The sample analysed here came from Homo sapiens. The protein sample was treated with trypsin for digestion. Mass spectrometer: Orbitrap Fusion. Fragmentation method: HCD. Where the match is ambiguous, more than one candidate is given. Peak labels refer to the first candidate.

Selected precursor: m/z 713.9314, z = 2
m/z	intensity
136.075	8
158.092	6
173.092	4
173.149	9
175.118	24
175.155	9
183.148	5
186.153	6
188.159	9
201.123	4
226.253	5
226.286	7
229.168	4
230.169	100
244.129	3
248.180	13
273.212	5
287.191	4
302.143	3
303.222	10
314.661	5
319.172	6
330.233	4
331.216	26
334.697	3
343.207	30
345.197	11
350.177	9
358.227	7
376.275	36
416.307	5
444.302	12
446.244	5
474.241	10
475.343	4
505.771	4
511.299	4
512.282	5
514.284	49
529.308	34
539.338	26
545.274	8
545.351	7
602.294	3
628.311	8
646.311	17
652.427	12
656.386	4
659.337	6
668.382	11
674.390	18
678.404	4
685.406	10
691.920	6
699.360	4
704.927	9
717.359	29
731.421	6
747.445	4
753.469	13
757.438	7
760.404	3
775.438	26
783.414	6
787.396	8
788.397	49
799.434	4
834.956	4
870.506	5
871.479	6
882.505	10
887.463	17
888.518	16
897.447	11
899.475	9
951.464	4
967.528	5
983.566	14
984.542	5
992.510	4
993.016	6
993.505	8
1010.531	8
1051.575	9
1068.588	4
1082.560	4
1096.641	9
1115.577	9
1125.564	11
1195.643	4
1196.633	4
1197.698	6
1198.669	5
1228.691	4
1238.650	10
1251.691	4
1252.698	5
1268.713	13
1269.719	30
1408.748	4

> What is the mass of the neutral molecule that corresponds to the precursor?
Multiplying (m/z − 1.00728) by 2 gives a neutral mass of 1425.848 Da.

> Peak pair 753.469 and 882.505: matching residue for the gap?
The peaks are 129.036 apart, matching glutamate (E) with residue mass 129.043.

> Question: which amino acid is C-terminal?
That is lysine (K).

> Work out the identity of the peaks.
  376.275 y1
  539.338 y2
  652.427 y3
  753.469 y4
  882.505 y5
  983.566 y6
  1096.641 y7
  331.216 b1
  444.302 b2
  545.351 b3
  674.390 b4
  775.438 b5
  888.518 b6
  1051.575 b7
  656.386 b4-H2O
  757.438 b5-H2O
  870.506 b6-H2O
  303.222 a1
  416.307 a2
  747.445 a5
  704.927 p-H2O++
  136.075 Y immonium
  230.169 tag ion

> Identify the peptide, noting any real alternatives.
{"(tmt)-TLTETIYK(tmt)": 0.99}